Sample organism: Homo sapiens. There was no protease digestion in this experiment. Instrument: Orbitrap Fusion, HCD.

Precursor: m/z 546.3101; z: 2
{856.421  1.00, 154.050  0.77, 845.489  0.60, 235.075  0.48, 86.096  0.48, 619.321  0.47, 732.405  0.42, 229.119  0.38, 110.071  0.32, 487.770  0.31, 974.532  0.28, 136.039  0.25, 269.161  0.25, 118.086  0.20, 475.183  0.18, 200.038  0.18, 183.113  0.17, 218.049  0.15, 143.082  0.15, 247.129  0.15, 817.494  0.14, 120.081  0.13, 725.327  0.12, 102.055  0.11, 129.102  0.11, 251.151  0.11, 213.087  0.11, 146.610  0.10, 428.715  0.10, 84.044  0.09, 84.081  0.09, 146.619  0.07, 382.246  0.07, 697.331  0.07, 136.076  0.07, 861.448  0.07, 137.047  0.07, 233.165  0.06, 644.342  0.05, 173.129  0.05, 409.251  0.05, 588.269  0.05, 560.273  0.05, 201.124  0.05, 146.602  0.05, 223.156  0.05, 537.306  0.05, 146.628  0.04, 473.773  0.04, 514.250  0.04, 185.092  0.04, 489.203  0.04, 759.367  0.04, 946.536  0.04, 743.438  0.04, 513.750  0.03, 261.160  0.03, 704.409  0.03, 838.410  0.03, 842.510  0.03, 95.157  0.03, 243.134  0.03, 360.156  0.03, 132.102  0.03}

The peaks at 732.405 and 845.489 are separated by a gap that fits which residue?
Gap: 113.084 | Match: leucine or isoleucine (L/I) | Residue mass: 113.084

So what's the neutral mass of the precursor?
Mass (neutral) 1090.606 Da, computed as (m/z − 1.00728) × 2.

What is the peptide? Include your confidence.
FLRSDLIEV (confidence 0.99)

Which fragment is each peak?
| m/z | ion |
|---|---|
| 84.044 | E-H2O immonium |
| 86.096 | L/I immonium |
| 102.055 | E immonium |
| 118.086 | y1 |
| 120.081 | F immonium |
| 229.119 | y2-H2O |
| 233.165 | a2 |
| 247.129 | y2 |
| 261.160 | b2 |
| 487.770 | b8^2 |
| 537.306 | prec-H2O^2 |
| 619.321 | b5 |
| 704.409 | a6 |
| 732.405 | b6 |
| 817.494 | a7 |
| 845.489 | b7 |
| 946.536 | a8 |
| 974.532 | b8 |
Apparently also in the isolation window: SM(+15.99)PDFDLHL (2+, m/z 545.75): y1 132.102, b2 235.075, y2 269.161, y3 382.246, y5 644.342, y6 759.367, y7 856.421